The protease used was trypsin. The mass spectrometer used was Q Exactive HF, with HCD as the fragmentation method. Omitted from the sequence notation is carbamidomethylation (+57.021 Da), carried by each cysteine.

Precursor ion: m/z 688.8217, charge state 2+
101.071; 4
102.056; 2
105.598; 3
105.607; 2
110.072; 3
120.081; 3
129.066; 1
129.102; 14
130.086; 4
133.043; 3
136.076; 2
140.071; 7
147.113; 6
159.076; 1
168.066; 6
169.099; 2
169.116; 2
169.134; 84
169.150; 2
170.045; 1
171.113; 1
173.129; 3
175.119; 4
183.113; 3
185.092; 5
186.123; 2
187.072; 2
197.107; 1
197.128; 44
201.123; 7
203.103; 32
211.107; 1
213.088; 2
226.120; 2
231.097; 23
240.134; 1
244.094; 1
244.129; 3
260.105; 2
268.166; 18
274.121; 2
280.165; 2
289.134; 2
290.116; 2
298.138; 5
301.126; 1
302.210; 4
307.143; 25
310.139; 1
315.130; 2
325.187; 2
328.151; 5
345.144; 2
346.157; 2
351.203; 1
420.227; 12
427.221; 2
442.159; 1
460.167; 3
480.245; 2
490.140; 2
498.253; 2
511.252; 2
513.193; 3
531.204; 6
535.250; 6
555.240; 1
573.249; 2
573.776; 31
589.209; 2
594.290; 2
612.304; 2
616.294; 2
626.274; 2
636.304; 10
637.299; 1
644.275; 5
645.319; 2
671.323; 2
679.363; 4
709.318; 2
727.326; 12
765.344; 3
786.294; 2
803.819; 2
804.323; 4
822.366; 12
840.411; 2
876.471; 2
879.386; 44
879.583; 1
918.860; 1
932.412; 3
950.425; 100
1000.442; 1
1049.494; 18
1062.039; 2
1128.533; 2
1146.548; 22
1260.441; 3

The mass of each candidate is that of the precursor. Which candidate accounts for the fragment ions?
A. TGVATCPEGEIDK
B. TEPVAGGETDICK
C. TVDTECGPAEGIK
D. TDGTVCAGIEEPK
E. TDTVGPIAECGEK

Option B. Number of matched b and y ions: 2 for A, 17 for B, 2 for C, 1 for D and 1 for E.

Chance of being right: 99%
Fragment annotation:
y1: 147.113
y2: 307.143
y3: 420.227
y4: 535.250
y5: 636.304
y6: 765.344
y7: 822.366
y8: 879.386
y9: 950.425
y10: 1049.494
y11: 1146.548
y11++: 573.776
b2: 231.097
b3: 328.151
b4: 427.221
b5: 498.253
b7: 612.304
y1-H2O: 129.102
y1-NH3: 130.086
y2-H2O: 289.134
y2-NH3: 290.116
y9-H2O: 932.412
y11-H2O: 1128.533
b2-H2O: 213.088
b3-H2O: 310.139
b5-H2O: 480.245
b7-H2O: 594.290
a2: 203.103
internal AG-CO: 101.071
internal AG: 129.066
internal GE-CO: 159.076
internal PV-CO: 169.134
internal VA: 171.113
internal GE: 187.072
internal PV: 197.128
internal GGE: 244.094
internal PVA: 268.166
internal IC: 274.121
internal AGGE: 315.130
internal PVAG: 325.187
internal PVAGGE: 511.252
immonium E: 102.056
immonium C(cam): 133.043